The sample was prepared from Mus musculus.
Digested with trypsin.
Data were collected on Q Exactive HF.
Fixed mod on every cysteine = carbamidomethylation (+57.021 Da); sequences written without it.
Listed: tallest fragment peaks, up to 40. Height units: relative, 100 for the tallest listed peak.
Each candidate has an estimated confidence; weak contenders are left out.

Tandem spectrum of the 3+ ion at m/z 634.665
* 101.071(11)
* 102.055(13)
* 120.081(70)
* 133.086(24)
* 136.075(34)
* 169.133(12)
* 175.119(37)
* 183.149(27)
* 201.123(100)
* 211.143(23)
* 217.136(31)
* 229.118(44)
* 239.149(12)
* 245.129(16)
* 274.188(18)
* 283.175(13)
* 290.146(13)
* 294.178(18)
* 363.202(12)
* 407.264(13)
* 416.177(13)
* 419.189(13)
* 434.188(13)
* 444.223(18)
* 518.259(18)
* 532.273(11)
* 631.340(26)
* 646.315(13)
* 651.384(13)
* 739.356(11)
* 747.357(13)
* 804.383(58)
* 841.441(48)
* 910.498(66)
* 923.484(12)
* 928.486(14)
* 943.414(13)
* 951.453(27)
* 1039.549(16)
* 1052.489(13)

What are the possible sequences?
LPPVPFAQTFGTNLEDR (confident)

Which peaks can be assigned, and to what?
120.08  imm. F
804.38  y7
175.12  y1
951.45  y8
183.15  a2
211.14  b2
444.22  int(PFAQ)
294.18  int(PPV)
290.15  y2
651.38  b6
747.36  y6
646.32  y5
419.19  y3
407.26  b4
102.06  imm. E
739.36  y13-18^2
101.07  imm. Q
532.27  y4

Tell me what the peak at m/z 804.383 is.
The ion y7 accounts for m/z 804.383: the last 7 residues (GTNLEDR), charge 1+.

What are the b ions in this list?
b2, b4 and b6.

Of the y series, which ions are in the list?
y1, y2, y3, y4, y5, y6, y7 and y8.